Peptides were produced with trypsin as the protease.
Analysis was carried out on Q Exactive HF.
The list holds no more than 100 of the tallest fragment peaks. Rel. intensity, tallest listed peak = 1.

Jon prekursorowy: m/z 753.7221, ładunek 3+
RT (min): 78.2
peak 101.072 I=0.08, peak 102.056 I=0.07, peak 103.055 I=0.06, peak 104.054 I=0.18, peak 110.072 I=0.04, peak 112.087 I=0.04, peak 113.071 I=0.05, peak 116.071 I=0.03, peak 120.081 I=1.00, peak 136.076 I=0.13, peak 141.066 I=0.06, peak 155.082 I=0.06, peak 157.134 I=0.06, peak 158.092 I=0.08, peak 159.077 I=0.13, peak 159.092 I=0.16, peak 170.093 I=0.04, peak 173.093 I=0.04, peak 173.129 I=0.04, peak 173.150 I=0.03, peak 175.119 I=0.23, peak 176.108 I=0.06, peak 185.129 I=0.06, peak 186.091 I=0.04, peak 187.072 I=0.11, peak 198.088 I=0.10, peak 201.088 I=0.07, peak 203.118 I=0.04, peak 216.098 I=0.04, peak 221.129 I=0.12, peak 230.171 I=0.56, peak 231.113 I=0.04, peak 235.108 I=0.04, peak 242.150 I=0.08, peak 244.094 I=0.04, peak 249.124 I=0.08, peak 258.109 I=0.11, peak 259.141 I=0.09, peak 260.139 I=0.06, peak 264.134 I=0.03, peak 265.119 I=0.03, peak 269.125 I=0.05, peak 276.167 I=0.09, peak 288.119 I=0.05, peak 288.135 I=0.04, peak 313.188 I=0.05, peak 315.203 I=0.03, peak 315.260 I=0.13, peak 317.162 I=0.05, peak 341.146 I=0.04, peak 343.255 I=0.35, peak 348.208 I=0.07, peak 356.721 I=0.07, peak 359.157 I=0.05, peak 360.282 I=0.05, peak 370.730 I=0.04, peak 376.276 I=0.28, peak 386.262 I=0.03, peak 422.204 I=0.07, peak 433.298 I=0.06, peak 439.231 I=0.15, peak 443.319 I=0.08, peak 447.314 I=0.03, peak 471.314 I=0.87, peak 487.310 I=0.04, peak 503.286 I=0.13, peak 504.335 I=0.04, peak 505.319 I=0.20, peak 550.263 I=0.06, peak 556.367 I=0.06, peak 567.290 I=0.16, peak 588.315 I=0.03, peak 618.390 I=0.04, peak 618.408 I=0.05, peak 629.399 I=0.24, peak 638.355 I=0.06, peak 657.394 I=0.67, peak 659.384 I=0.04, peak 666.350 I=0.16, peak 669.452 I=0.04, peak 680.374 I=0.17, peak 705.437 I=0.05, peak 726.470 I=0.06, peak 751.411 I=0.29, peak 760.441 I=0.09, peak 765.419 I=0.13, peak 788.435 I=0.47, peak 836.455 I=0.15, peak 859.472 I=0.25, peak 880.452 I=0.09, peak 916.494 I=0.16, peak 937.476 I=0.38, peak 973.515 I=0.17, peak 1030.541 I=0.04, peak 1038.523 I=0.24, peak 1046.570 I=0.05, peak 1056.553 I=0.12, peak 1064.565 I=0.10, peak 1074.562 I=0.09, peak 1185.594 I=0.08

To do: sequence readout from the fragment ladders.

Precursor m/z 753.7221, charge 3+, neutral mass 2258.144 Da.

y ladder, starting at 19.018 for water plus a proton, read from the C-terminus:
y1 175.119: +156.101 = R
y2 276.167: +101.048 = T
y3 439.231: +163.064 = Y
y4 567.290: +128.059 = Q
y5 680.374: +113.084 = L/I
y6 751.411: +71.037 = A
y7 880.452: +129.041 = E
y8 937.476: +57.024 = G
y9 1038.523: +101.047 = T
y10 1185.594: +147.071 = F
Intact peptide (MH+) less the final y ion: 1073.56 = an unassigned stretch

The b series is read from the N-terminus and starts from a proton (1.007):
b1 343.255: +342.248 = L/I with the terminal +229.16
b2 471.314: +128.059 = Q
b3 657.394: +186.080 = W
b4 788.435: +131.041 = M
b5 859.472: +71.037 = A
b6 916.494: +57.022 = G
b7 973.515: +57.021 = G
b8 1074.562: +101.047 = T

The peptide comes out as (tmt)-LQWMAGGTFTGEALQYTR, calculated mass 2258.136 Da. The mass differences alone cannot distinguish L from I.

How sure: 0.99
Peak labels:
120.08,Imm-F
471.31,b2
657.39,b3
230.17,cleaved tag
788.44,b4
937.48,y8
343.26,b1
751.41,y6
859.47,b5
1038.52,y9
629.40,a3
175.12,y1
104.05,Imm-M
680.37,y5
973.52,b7
916.49,b6
567.29,y4
159.09,Imm-W
439.23,y3
159.08,internal GT
315.26,a1
136.08,Imm-Y
1056.55,b8-18
221.13,internal TF-28
187.07,internal GE
258.11,internal GEA
198.09,internal GGT-18
760.44,a4
880.45,y7
1074.56,b8
259.14,y2-17
276.17,y2
101.07,Imm-Q
443.32,a2
158.09,y1-17
1185.59,y10
249.12,internal TF
242.15,internal LQ
201.09,internal EA
422.20,y3-17
102.06,Imm-E
141.07,internal GT-18
550.26,y4-17
157.13,internal AL-28
185.13,internal AL
1046.57,a8
313.19,internal ALQ
288.12,internal TGE
359.16,internal TGEA
216.10,internal GGT
231.11,internal TF-18
112.09,Imm-R-17
173.09,internal EA-28
265.12,internal YT